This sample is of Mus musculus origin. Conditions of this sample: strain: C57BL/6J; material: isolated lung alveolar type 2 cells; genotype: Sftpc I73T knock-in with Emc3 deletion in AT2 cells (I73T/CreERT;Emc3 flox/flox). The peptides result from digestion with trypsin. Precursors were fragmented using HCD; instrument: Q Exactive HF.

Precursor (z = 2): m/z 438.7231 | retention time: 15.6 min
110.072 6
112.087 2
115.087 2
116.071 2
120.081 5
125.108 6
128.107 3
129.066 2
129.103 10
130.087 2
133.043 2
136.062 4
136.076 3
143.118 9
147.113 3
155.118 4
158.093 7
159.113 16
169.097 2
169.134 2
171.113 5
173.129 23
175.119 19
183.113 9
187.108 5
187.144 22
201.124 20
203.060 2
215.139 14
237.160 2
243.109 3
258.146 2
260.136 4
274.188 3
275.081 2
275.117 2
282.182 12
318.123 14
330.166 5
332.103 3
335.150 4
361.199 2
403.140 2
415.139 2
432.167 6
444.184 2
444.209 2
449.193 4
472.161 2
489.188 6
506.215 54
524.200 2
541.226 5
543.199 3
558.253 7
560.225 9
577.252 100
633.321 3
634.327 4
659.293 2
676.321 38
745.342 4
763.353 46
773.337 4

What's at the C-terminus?
R = arginine.

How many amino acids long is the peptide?
8 residues in total.

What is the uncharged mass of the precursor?
It comes to 875.432 Da, via (m/z − 1.00728) × 2.

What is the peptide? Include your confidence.
1. LSVAGNC[+57.0215]R (very strong)

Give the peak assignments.
112.09: immonium R-NH3, 129.07: int(AG), 133.04: immonium C(cam), 143.12: int(VA-CO), 158.09: y1-NH3, 159.11: int(SV-CO), 169.10: int(SV-H2O), 171.11: int(VA), 173.13: a2, 175.12: y1, 183.11: b2-H2O, 187.11: int(SV), 201.12: b2, 243.11: int(AGN), 258.15: int(SVA), 275.08: int(NC[+57.0215]), 282.18: b3-H2O, 318.12: y2-NH3, 332.10: int(GNC[+57.0215]), 335.15: y2, 403.14: int(AGNC[+57.0215]), 432.17: y3-NH3, 449.19: y3, 489.19: y4-NH3, 506.22: y4, 560.23: y5-NH3, 577.25: y5, 659.29: y6-NH3, 676.32: y6, 745.34: y7-H2O, 763.35: y7

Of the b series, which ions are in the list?
b2.

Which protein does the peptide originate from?
NADH-ubiquinone oxidoreductase 75 kDa subunit, mitochondrial (Ndufs1, Q91VD9), residues 69 to 76.